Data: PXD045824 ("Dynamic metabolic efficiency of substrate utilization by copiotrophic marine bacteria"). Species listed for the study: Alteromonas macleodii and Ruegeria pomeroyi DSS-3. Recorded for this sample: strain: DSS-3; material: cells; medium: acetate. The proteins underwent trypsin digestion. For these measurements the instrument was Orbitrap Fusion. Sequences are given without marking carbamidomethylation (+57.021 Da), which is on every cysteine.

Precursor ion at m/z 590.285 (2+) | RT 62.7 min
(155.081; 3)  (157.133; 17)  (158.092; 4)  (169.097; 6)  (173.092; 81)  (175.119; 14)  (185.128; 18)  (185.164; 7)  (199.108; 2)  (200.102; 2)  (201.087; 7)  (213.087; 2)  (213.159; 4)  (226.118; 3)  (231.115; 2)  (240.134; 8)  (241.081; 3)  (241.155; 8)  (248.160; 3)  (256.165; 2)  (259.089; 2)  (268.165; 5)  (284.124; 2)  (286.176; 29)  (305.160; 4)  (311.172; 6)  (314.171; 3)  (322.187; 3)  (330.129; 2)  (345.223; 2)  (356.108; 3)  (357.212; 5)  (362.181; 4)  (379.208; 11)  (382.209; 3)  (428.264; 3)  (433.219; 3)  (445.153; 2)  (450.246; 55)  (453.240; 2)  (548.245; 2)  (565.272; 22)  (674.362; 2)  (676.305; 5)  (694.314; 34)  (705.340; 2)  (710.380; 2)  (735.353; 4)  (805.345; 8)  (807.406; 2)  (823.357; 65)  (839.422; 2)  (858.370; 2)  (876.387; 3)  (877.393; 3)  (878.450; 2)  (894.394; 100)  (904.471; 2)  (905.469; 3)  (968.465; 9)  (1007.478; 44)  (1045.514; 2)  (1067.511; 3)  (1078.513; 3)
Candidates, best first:
#1 TALAEEDAGFR (prob. 99%)
Explained intensity: 84%
Backbone bonds with an ion: 10 of 10
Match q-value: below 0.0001
Protein: Uncharacterized protein (SPO3372, Q5LN40)
Precursor neutral mass: 1178.555 Da
Peaks accounted for:
(155.081; 3) [b2-H2O]  (157.133; 17) [internal AL-CO]  (158.092; 4) [y1-NH3]  (169.097; 6) [unassigned]  (173.092; 81) [b2]  (175.119; 14) [y1]  (185.128; 18) [internal AL]  (185.164; 7) [unassigned]  (199.108; 2) [unassigned]  (200.102; 2) [unassigned]  (201.087; 7) [internal AE]  (213.087; 2) [unassigned]  (213.159; 4) [unassigned]  (226.118; 3) [unassigned]  (231.115; 2) [unassigned]  (240.134; 8) [unassigned]  (241.081; 3) [unassigned]  (241.155; 8) [unassigned]  (248.160; 3) [unassigned]  (256.165; 2) [internal ALA]  (259.089; 2) [unassigned]  (268.165; 5) [b3-H2O]  (284.124; 2) [unassigned]  (286.176; 29) [b3]  (305.160; 4) [y2-NH3]  (311.172; 6) [unassigned]  (314.171; 3) [internal LAE]  (322.187; 3) [y2]  (330.129; 2) [internal AEE]  (345.223; 2) [unassigned]  (356.108; 3) [unassigned]  (357.212; 5) [b4]  (362.181; 4) [y3-NH3]  (379.208; 11) [y3]  (382.209; 3) [unassigned]  (428.264; 3) [unassigned]  (433.219; 3) [y4-NH3]  (445.153; 2) [internal AEED]  (450.246; 55) [y4]  (453.240; 2) [unassigned]  (548.245; 2) [y5-NH3]  (565.272; 22) [y5]  (674.362; 2) [unassigned]  (676.305; 5) [y6-H2O]  (694.314; 34) [y6]  (705.340; 2) [unassigned]  (710.380; 2) [unassigned]  (735.353; 4) [unassigned]  (805.345; 8) [y7-H2O]  (807.406; 2) [unassigned]  (823.357; 65) [y7]  (839.422; 2) [unassigned]  (858.370; 2) [unassigned]  (876.387; 3) [y8-H2O]  (877.393; 3) [y8-H2O M+1]  (878.450; 2) [unassigned]  (894.394; 100) [y8]  (904.471; 2) [unassigned]  (905.469; 3) [unassigned]  (968.465; 9) [unassigned]  (1007.478; 44) [y9]  (1045.514; 2) [unassigned]  (1067.511; 3) [unassigned]  (1078.513; 3) [y10]